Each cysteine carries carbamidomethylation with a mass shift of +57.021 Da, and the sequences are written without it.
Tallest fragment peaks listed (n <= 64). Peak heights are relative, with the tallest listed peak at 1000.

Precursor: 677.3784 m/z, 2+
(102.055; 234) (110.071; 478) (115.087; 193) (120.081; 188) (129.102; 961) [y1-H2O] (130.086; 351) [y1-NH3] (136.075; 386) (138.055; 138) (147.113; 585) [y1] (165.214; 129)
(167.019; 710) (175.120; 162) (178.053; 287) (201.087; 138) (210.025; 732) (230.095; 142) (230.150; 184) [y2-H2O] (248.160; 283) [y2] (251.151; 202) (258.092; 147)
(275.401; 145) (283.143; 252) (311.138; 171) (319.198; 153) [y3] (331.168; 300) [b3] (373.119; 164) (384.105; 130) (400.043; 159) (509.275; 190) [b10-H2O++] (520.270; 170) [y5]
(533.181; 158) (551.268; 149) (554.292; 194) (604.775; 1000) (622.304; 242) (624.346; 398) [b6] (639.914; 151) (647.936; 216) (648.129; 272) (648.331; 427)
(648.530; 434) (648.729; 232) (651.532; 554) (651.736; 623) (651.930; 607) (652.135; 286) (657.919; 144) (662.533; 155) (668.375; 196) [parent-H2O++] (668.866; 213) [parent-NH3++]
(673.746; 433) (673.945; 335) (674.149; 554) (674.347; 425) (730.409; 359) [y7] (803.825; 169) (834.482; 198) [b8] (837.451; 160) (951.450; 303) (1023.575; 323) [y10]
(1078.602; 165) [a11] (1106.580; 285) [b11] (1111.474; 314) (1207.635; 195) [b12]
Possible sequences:
* SSRPPVPISNATK (prob. 99%)
Elemental formula: C58H100N18O19; Monoisotopic mass: 1352.7412 Da; Share of listed intensity explained: 28%; Backbone bonds with an ion: 6 of 12; Protein match: Calmodulin-regulated spectrin-associated protein 1 (CAMSAP1, Q5T5Y3); Protein positions: 357-369; Stretches of unproven order: S1-R3, P4-V6, P7-I8, S9-N10

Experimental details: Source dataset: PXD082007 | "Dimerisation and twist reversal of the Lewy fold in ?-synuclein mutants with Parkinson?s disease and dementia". Species: Homo sapiens. Sample conditions: material: brain; extract: sarkosyl-insoluble fraction; clinical group: Parkinson's disease; method: label-free LC-MS/MS, Q Exactive Plus. Enzymatic digestion was performed using trypsin. The peptide ions were fragmented by HCD.